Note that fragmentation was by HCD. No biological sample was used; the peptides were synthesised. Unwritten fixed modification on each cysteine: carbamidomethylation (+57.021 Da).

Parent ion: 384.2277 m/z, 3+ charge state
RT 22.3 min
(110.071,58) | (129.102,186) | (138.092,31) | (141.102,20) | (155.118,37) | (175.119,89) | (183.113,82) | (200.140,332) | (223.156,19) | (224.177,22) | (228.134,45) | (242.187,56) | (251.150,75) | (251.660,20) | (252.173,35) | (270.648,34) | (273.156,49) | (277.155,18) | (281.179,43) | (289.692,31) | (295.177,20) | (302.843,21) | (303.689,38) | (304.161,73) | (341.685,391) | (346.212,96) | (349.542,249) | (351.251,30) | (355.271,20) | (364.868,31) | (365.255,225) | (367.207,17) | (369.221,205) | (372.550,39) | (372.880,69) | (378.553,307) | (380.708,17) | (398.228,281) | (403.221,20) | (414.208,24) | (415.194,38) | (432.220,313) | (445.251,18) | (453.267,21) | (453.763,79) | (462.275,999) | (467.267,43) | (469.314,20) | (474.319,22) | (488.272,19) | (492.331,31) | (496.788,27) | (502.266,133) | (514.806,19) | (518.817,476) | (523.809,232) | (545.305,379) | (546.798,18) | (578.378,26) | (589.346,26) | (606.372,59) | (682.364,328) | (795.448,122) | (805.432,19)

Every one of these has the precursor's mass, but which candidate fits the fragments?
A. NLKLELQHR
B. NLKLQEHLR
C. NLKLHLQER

C - NLKLHLQER. Matching b and y ions: 9 for A, 9 for B and 15 for C.

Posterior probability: 0.99
Fragment annotation:
| m/z | ion |
|---|---|
| 462.28 | y7++ |
| 518.82 | y8++ |
| 341.69 | y5++ |
| 545.31 | y4 |
| 200.14 | a2 |
| 682.36 | y5 |
| 432.22 | y3 |
| 378.55 | prec-NH3+++ |
| 398.23 | y6++ |
| 795.45 | y6 |
| 346.21 | y8+++ |
| 175.12 | y1 |
| 453.76 | y7-NH3++ |
| 251.15 | internal LH |
| 304.16 | y2 |
| 606.37 | b5 |
| 110.07 | immonium H |
| 242.19 | internal LK |
| 273.16 | y4++ |
| 228.13 | b2 |
| 415.19 | y3-NH3 |
| 303.69 | b5++ |
| 492.33 | internal LKLH |
| 578.38 | a5 |
| 589.35 | b5-NH3 |
| 414.21 | y3-H2O |
| 453.27 | y7-H2O++ |
| 355.27 | internal LKL |
| 295.18 | b5-NH3++ |
| 469.31 | b4 |
| 223.16 | internal LH-CO |